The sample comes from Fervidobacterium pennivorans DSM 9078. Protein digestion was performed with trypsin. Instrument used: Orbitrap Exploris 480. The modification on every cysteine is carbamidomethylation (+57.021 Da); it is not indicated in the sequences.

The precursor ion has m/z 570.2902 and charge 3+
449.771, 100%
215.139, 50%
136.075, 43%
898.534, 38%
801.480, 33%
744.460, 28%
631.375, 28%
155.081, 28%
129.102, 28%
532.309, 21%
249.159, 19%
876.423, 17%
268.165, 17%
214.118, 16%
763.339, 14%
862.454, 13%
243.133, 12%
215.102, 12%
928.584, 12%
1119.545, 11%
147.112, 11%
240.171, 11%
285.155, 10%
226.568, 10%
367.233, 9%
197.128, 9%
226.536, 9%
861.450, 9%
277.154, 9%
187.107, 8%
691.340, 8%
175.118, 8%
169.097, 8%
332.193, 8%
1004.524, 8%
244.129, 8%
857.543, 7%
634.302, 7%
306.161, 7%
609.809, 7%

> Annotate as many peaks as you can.
Imm-Y = 136.075, y7 = 876.423, y6 = 763.339, b2 = 215.102, y9 = 1119.545, a2 = 187.107, y11(2+) = 691.340, y1 = 175.118, y8 = 1004.524, y5 = 634.302, y2 = 306.161, y10(2+) = 609.809

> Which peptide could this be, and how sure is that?
1. VDLYVDKLEQAEMR	99%
Likely co-fragmented peptide: ELPGIVSIANK, charge 2, m/z 570.83; its peaks: y1 = 147.112, b2 = 243.133, y3 = 332.193, y5 = 532.309, y6 = 631.375, y7 = 744.460, y8 = 801.480, y9 = 898.534